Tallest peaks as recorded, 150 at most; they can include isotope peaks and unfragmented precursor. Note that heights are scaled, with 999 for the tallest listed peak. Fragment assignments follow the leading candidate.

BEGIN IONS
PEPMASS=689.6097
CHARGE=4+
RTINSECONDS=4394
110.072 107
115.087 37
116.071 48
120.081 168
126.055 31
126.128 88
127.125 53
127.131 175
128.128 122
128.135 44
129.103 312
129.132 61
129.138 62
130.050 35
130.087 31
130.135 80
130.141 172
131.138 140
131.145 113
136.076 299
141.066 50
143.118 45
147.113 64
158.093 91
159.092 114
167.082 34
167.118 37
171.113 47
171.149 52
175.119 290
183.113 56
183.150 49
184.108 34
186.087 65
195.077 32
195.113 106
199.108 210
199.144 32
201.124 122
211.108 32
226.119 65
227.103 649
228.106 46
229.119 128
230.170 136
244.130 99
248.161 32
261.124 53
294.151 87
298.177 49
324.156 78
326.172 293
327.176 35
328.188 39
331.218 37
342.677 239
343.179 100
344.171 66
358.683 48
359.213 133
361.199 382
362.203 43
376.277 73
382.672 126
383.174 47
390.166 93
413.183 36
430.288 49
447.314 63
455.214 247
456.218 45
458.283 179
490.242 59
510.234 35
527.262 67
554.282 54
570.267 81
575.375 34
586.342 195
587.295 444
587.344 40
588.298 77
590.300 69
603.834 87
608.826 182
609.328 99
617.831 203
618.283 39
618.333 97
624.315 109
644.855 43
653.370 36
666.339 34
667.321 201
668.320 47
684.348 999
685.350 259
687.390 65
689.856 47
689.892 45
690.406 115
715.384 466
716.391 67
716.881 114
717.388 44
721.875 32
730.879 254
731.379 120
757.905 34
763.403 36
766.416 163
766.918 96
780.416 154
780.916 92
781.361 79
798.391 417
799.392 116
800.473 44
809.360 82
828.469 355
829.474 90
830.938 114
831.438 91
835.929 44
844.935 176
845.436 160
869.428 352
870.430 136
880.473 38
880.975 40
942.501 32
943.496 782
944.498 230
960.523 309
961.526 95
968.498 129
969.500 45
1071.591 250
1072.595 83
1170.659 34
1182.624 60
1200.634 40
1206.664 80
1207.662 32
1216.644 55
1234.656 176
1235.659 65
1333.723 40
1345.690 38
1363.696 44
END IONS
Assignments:
y1	175.119
y2	361.199
y3	490.242
y4	587.295
y4 2+	294.151
y5	684.348
y5 2+	342.677
y6	798.391
y7	869.428
y8	968.498
b2	229.119
b7	1071.591
b8	1234.656
b8 2+	617.831
b10 2+	730.879
b11 2+	780.416
b12 2+	844.935
y1-NH3	158.093
y2-NH3	344.171
y4-NH3	570.267
y5-H2O	666.339
y5-NH3	667.321
y6-NH3	781.361
y10-NH3 2+	590.300
b2-H2O	211.108
b8-H2O	1216.644
b8-H2O 2+	608.826
b10-H2O 2+	721.875
b12-H2O 2+	835.929
a2	201.124
a8	1206.664
int(VA-CO)	143.118
int(PP-CO)	167.118
int(VA)	171.113
int(VV-CO)	171.149
int(AN)	186.087
int(PP)	195.113
int(PE-CO)	199.108
int(VV)	199.144
int(PE)	227.103
int(YP)	261.124
int(PPE)	324.156
int(PEV)	326.172
int(VEV)	328.188
int(YPE)	390.166
int(PEW)	413.183
int(PEVE)	455.214
int(PPEW)	510.234
int(PEVEV)	554.282
imm. Y	136.076
imm. W	159.092
intact tag	230.170
reporter ion	126.128
reporter ion	127.125
reporter ion	127.131
reporter ion	128.128
reporter ion	128.135
reporter ion	129.132
reporter ion	129.138
reporter ion	130.135
reporter ion	130.141
reporter ion	131.138
reporter ion	131.145
int(PE) isotope	228.106
int(PEV) isotope	327.176
y5 2+ isotope	343.179
y2 isotope	362.203
int(PEVE) isotope	456.218
y4 isotope	588.298
b8-H2O 2+ isotope	609.328
b8 2+ isotope	618.333
y5-NH3 isotope	668.320
y5 isotope	685.350
b10 2+ isotope	731.379
b11 2+ isotope	780.916
y6 isotope	799.392
b12 2+ isotope	845.436
y7 isotope	870.430
y8 isotope	969.500
b7 isotope	1072.595
a8 isotope	1207.662
b8 isotope	1235.659
Candidate peptides: {"EVQELDK(tmt)YPEVEVVANPPEWR": "98%"}
PTMs: a TMT 6/10/11-plex tag on K7 | Molecular formula: C122[13C]4H192N29[15N]O39 | Calculated mass: 2754.4068 Da | Mass error: +1.1 ppm | Explained intensity: 63% | Cleavages seen: 14 of 20 | Species: Drosophila melanogaster | Neutral mass: 2754.410 Da | Residues whose order the peaks leave open: E1-V2, Q3-K7, P9-E10

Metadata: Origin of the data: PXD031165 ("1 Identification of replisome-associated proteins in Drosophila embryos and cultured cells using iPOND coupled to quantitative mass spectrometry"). Species sampled: Drosophila melanogaster. Conditions of this sample: extract: iPOND streptavidin pull-down of EdU-labelled nascent chromatin; multiplexed conditions: EdU pulse and thymidine chase replicates. Protein digestion was performed with trypsin. Fragmentation was done with HCD.